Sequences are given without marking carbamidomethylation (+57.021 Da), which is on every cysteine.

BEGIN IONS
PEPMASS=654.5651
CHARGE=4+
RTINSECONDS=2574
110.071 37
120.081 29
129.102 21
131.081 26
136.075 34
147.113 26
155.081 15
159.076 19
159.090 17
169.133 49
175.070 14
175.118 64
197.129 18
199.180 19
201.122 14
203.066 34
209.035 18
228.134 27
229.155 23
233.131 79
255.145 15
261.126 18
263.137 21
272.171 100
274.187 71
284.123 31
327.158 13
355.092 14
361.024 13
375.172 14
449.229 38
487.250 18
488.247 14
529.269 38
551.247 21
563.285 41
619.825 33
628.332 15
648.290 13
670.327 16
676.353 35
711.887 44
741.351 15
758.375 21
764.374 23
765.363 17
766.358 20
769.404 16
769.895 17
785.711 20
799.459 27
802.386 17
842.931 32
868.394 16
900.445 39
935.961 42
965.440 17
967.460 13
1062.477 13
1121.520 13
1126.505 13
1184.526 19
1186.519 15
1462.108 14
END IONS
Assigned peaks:
y1	175.118
y2	272.171
y4	529.269
y6	741.351
y7^2	449.229
y9^2	563.285
y10^2	619.825
y12^2	711.887
y13^2	769.404
y14^2	842.931
y15^2	900.445
y16^2	935.961
y20^3	785.711
b2	261.126
b14^2	802.386
y2-NH3	255.145
b2-CH4SO	197.129
a2	233.131
immonium H	110.071
immonium F	120.081
Top candidate: M[Oxidation]LAEM[Oxidation]HADFDALLIDRPDQEPR
Assignment confidence: very high
Molecular formula: C111H175N31O38S2; Share of listed intensity explained: 44%; Precursor neutral mass: 2614.231 Da; Residues the ladder does not order: M1-L2, A3-H6, A11-L12, P17-D18, Q19-E20

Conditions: Protease: trypsin. The fragmentation method was HCD, and the measurements were made on Q Exactive.